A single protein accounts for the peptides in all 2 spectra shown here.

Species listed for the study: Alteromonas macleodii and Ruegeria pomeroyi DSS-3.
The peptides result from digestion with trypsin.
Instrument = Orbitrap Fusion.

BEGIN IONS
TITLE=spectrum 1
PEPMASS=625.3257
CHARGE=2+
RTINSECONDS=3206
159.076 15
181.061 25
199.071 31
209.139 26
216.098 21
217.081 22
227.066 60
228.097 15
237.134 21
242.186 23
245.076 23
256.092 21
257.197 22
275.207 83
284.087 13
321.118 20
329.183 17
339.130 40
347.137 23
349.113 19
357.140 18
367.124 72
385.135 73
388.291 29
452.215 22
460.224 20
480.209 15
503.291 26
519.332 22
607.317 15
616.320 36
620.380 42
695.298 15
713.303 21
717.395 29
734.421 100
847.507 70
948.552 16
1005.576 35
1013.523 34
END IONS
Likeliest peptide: EDGTLNTMIKK
Confidence: confident
Peak labels: 275.207 y2+; 388.291 y3+; 519.332 y4+; 620.380 y5+; 734.421 y6+; 847.507 y7+; 948.552 y8+; 1005.576 y9+; 503.291 y9++; 245.076 b2+; 257.197 y2-H2O+; 717.395 y6-NH3+; 227.066 b2-H2O+; 284.087 b3-H2O+; 385.135 b4-H2O+; 713.303 b7-H2O+; 217.081 a2+; 616.320 p-H2O++; 159.076 int GT; 216.098 int NT; 242.186 int IK; 329.183 int TLN; 347.137 int NTM; 460.224 int LNTM

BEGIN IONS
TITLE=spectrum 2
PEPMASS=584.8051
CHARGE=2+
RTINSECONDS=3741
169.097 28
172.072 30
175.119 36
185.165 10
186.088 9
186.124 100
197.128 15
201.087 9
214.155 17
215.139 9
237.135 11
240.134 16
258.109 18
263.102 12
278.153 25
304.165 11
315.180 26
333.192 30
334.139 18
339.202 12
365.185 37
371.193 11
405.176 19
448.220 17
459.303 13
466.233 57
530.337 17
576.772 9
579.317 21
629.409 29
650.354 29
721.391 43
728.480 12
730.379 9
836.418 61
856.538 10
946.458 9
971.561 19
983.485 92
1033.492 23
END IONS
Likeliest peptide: GKFDAAITSMK
Confidence: confident
Peak labels: 278.153 y2+; 365.185 y3+; 466.233 y4+; 579.317 y5+; 650.354 y6+; 721.391 y7+; 836.418 y8+; 983.485 y9+; 186.124 b2+; 333.192 b3+; 448.220 b4+; 169.097 b2-NH3+; 315.180 b3-H2O+; 197.128 int IT-H2O; 215.139 int IT; 258.109 int DAA; 263.102 int FD; 334.139 int FDA; 371.193 int DAAI; 405.176 int FDAA

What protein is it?
His/Glu/Gln/Arg/opine family ABC transporter, periplasmic His/Glu/Gln/Arg/opine family-binding protein (SPO1306, Q5LTV6, Ruegeria pomeroyi).

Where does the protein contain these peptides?
GKFDAAITSMK (239-249), EDGTLNTMIKK (250-260).

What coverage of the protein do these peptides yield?
Of 270 residues, they cover 22 (8%).